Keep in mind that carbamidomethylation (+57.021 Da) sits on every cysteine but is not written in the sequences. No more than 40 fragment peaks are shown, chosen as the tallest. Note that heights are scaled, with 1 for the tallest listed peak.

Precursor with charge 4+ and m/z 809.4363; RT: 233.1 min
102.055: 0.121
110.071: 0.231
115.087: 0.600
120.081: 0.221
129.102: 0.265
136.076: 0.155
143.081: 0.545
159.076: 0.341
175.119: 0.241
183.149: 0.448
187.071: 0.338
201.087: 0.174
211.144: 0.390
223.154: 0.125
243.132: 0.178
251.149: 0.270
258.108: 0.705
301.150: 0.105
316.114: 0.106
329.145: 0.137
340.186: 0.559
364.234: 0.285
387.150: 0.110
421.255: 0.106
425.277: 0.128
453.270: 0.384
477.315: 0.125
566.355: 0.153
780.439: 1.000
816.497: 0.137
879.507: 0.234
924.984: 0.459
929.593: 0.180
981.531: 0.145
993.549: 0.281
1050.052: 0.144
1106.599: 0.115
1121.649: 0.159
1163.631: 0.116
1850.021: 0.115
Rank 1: AADAEPLEIILHLPLLCEDKNVPYVFVR, probability 0.90
Modifications: only the fixed ones | Chemical formula: C149H236N36O42S | Monoisotopic mass: 3233.7159 Da | Bond coverage: 13 of 27 | Protein match: NHP2-like protein 1 (SNU13, P55769) | Residues the ladder does not order: E5-I10, P14-D19, P23-V25, F26-V27
Peak assignments: 102.055 (immonium E), 110.071 (immonium H), 115.087 (a2), 120.081 (immonium F), 136.076 (immonium Y), 143.081 (b2), 159.076 (internal AD-CO), 175.119 (y1), 183.149 (internal PL-CO), 187.071 (internal AD), 201.087 (internal AE), 211.144 (internal PL), 223.154 (internal LH-CO), 243.132 (internal LE), 251.149 (internal LH), 258.108 (b3), 301.150 (a4), 316.114 (internal DAE), 329.145 (b4), 340.186 (internal EPL), 364.234 (internal ILH), 387.150 (internal ADAE), 421.255 (y3), 453.270 (internal PLEI), 477.315 (internal IILH), 566.355 (internal PLEII), 780.439 (y6), 879.507 (y7), 924.984 (y15^2), 981.531 (y16^2), 993.549 (y8), 1050.052 (y17^2), 1106.599 (y18^2), 1121.649 (y9)

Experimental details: The sample derives from Homo sapiens. Conditions of this sample: material: fibroblast cells; treatment: interleukin 1-beta; extract: nuclear protein fraction; method: data-dependent LC-MS/MS, Q Exactive, label-free. Fragmented by HCD.